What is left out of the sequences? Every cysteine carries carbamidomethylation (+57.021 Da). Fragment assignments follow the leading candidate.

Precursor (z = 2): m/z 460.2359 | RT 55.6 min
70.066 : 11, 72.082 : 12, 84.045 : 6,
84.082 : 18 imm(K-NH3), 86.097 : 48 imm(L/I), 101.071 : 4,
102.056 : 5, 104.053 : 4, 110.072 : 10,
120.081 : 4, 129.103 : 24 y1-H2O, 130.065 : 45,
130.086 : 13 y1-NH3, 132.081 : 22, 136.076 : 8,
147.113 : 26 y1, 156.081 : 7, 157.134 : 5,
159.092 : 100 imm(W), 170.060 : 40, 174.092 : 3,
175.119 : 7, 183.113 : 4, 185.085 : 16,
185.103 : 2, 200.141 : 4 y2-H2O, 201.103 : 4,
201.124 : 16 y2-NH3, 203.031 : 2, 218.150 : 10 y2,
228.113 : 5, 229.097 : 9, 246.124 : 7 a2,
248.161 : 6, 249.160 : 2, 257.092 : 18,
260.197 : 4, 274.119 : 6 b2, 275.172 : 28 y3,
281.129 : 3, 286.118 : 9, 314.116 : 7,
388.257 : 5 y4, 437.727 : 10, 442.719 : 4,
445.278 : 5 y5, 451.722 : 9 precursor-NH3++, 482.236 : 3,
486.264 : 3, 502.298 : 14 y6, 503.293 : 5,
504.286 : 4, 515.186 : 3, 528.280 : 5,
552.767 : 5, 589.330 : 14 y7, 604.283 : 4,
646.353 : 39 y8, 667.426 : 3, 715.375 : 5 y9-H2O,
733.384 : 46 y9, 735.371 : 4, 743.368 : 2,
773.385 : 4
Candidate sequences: {"WSGSGGLGAK": 0.99}
PTMs: none
Chemical formula: C40H62N12O13
Matched intensity: 56%
Protein: Calcium homeostasis endoplasmic reticulum protein (CHERP, Q8IWX8)
Neutral mass: 918.457 Da

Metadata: Organism: Homo sapiens. Conditions of this sample: material: high-grade serous ovarian tumour tissue; clinical group: high-grade serous ovarian cancer. Fragmentation | HCD.